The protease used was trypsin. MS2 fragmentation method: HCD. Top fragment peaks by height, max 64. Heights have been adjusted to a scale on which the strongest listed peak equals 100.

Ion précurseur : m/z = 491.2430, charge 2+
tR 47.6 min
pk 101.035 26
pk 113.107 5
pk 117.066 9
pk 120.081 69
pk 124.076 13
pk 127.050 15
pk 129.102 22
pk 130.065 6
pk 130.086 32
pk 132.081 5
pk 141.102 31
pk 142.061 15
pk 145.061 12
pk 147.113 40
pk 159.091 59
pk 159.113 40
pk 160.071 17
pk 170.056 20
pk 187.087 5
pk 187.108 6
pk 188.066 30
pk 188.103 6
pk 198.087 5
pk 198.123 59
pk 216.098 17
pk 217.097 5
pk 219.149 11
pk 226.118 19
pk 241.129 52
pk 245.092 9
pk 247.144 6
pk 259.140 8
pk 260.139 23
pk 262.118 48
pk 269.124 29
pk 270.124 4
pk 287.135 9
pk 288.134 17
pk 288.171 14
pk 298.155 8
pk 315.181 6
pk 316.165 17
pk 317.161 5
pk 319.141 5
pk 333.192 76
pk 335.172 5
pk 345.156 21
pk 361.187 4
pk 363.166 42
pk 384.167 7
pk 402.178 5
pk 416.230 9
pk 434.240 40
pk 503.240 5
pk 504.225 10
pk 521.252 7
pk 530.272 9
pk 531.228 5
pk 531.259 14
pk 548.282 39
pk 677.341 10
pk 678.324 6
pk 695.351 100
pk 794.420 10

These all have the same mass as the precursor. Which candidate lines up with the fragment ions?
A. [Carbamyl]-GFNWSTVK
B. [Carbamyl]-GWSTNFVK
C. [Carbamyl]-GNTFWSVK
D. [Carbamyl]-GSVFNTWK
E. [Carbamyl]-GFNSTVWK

D - [Carbamyl]-GSVFNTWK. Tally of matched b and y ions: 2 for A, 2 for B, 2 for C, 9 for D and 3 for E.

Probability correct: 99%
Fragment annotation:
ion	m/z
y5	695.35
y2	333.19
imm. F	120.08
imm. W	159.09
internal FN	262.12
internal FNT	363.17
y3	434.24
y1	147.11
internal SV-CO	159.11
y4	548.28
y1-NH3	130.09
b2	188.07
b3-H2O	269.12
b1	101.04
internal TW-CO	260.14
y1-H2O	129.10
internal FNT-H2O	345.16
b2-H2O	170.06
y2-NH3	316.17
internal NT	216.10
internal TW	288.13
a2	160.07
y4-NH3	531.26
internal VF-CO	219.15
y6	794.42
y5-H2O	677.34
y3-H2O	416.23
y4-H2O	530.27
b3	287.14
a3	259.14
internal NTW-H2O	384.17
internal VF	247.14
y5-NH3	678.32
internal SV	187.11
y2-H2O	315.18
internal NT-CO	188.10
internal NTW	402.18
internal NT-H2O	198.09
internal TW-H2O	270.12
internal VFN	361.19